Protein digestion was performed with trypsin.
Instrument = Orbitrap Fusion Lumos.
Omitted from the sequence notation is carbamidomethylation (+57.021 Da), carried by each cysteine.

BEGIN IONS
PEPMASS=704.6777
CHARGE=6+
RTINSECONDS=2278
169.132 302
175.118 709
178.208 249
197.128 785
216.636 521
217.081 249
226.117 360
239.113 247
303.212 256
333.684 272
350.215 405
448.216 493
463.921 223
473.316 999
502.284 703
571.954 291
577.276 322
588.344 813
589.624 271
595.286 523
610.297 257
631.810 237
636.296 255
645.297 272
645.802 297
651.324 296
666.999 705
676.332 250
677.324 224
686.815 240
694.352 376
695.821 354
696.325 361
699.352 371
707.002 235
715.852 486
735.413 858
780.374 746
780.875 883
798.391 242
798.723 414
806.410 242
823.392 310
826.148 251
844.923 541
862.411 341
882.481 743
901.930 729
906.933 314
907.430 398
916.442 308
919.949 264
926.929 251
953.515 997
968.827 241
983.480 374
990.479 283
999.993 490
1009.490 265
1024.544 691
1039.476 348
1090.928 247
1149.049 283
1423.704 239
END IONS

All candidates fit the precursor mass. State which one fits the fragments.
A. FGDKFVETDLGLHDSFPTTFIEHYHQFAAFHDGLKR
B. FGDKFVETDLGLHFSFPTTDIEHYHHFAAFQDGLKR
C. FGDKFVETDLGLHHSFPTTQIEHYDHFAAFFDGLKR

Choice C (FGDKFVETDLGLHHSFPTTQIEHYDHFAAFFDGLKR).

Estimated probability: 99%
Interpreted peaks: y4 = 473.316 | y8 = 953.515 | y6 = 735.413 | y5 = 588.344 | y7 = 882.481 | y1 = 175.118 | y9 = 1024.544 | b5 = 595.286 | b4 = 448.216 | y20+++ iso1 = 798.723 | b16-H2O++ iso1 = 907.430 | b6 = 694.352 | y16++ = 983.480 | b9 = 1039.476 | y14++ = 862.411 | b5-H2O = 577.276 | b16-H2O++ = 906.933 | b7 = 823.392 | y2 = 303.212 | y15++ = 926.929 | b6-H2O = 676.332 | int(TD) = 217.081 | y20+++ = 798.391 | y12 = 1423.704 | b6-NH3 = 677.324